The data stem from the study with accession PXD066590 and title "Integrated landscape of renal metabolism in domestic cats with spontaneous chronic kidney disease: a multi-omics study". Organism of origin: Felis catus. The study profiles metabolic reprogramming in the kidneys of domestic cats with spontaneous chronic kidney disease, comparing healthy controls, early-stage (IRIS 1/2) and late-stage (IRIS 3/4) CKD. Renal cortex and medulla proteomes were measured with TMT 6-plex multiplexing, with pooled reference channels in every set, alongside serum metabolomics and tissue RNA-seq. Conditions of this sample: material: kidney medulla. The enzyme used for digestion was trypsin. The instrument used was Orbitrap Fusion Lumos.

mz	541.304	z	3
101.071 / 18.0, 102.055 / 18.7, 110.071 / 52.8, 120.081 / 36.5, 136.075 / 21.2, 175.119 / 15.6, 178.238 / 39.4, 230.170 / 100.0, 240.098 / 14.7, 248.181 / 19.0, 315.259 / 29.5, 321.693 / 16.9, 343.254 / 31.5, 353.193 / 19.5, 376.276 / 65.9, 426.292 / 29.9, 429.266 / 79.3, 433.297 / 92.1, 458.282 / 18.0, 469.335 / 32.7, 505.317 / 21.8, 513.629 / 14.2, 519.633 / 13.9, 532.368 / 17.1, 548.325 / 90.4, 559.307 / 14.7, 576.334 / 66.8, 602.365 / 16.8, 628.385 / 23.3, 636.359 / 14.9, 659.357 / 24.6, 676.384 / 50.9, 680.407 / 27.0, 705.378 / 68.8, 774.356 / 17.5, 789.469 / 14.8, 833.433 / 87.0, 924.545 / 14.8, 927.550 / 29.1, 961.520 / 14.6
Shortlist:
1. [TMT6plex]-AQFEQLQDGK[TMT6plex] - 0.99
Formula: C66[13C]8H118N16[15N]2O22 | Cleavages seen: 8 of 9 | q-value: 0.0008 | Protein: Plectin (PYGM, A0ABI7VTX6) | Position in protein: 3712-3721 | Taxon: Felis catus | Neutral mass: 1620.890 Da | Stretches of unproven order: A1-Q2
Marked peaks: 230.170 -> cleaved tag; 433.297 -> y2; 548.325 -> y3; 833.433 -> b5; 429.266 -> b2; 705.378 -> b4; 576.334 -> b3; 376.276 -> y1; 676.384 -> y4; 120.081 -> imm. F; 659.357 -> y4-NH3; 102.055 -> imm. E; 101.071 -> imm. Q; 789.469 -> y5; 559.307 -> b3-NH3